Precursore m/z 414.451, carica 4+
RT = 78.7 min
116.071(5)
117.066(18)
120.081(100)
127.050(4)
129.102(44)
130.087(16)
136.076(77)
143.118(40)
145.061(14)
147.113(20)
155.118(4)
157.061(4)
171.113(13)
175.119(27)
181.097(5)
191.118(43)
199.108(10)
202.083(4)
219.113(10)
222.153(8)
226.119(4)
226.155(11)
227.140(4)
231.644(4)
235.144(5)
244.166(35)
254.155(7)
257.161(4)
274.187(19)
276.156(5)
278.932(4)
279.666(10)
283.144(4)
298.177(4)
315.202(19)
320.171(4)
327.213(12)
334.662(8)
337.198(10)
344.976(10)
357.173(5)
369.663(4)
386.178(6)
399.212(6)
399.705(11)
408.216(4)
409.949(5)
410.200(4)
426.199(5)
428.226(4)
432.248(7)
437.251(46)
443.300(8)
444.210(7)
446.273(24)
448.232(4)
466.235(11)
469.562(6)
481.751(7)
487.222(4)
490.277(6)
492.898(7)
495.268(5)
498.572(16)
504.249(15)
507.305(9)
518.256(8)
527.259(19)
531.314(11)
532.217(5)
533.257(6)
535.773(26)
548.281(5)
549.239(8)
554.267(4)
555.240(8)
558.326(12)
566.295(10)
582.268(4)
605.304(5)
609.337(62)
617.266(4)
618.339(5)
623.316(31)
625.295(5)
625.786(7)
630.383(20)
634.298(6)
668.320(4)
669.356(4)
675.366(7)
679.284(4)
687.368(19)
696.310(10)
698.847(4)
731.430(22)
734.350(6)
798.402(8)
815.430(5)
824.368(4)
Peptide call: GSNDRYFQEDKAPK [0.99]
Theoretical neutral mass: 1653.7747 Da
Intensity explained: 43%
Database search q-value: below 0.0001
Protein's organism: Staphylococcus aureus
Annotated peaks:
a2+ 117.066
F immonium 120.081
b2-H2O+ 127.050
y1-H2O+ 129.102
y1-NH3+ 130.087
Y immonium 136.076
b2+ 145.061
y1+ 147.113
y4++ 222.153
y2-H2O+ 226.155
y2-NH3+ 227.140
y2+ 244.166
y5++ 279.666
y3-NH3+ 298.177
y3+ 315.202
NDR internal 386.178
y7-H2O++ 399.212
y7-NH3++ 399.705
y7++ 408.216
precursor-H2O++++ 409.949
precursor-H2O++++ M+1 410.200
y4+ 443.300
EDKA internal 444.210
y11+++ 466.235
y8++ 481.751
y12+++ 504.249
y13+++ 533.257
b9++ 549.239
y5+ 558.326
DRYF internal 582.268
y6-H2O+ 669.356
y6+ 687.368
y11++ 698.847
y7-NH3+ 798.402
y7+ 815.430

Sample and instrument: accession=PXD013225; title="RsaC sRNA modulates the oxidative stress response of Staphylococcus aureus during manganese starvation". The specimen is from Staphylococcus aureus. Sample details: material: cytoplasmic proteins; method: label-free nanoLC-MS/MS. Digestion enzyme: trypsin.